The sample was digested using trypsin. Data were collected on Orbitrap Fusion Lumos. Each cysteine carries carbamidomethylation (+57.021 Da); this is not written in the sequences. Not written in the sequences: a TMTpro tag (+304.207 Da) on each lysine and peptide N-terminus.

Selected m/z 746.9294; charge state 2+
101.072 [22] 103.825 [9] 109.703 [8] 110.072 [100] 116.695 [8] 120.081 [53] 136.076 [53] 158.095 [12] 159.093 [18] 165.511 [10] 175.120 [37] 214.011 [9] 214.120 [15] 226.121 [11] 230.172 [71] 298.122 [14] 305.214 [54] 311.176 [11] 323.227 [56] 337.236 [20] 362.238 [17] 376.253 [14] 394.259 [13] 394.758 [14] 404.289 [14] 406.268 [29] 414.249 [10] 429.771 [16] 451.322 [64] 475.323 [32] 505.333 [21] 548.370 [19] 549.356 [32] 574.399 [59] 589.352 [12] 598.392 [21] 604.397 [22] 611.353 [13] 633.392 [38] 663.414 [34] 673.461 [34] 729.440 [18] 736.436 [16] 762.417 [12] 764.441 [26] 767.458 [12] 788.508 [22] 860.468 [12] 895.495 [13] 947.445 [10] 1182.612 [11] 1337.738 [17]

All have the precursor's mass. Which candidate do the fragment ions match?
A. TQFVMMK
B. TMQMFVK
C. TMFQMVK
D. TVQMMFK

D
Matched b and y ions: 2 for A, 2 for B, 2 for C and 8 for D.

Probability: 99%
Peak identities: {"y(1)": 451.32, "tag ion": 305.21, "Imm-F": 120.08, "b(3)": 633.39, "b(1)": 406.27, "b(4)": 764.44, "Imm-Q": 101.07, "b(2)": 505.33, "y(2)": 598.39, "y(3)": 729.44, "a(4)": 736.44, "y(4)": 860.47}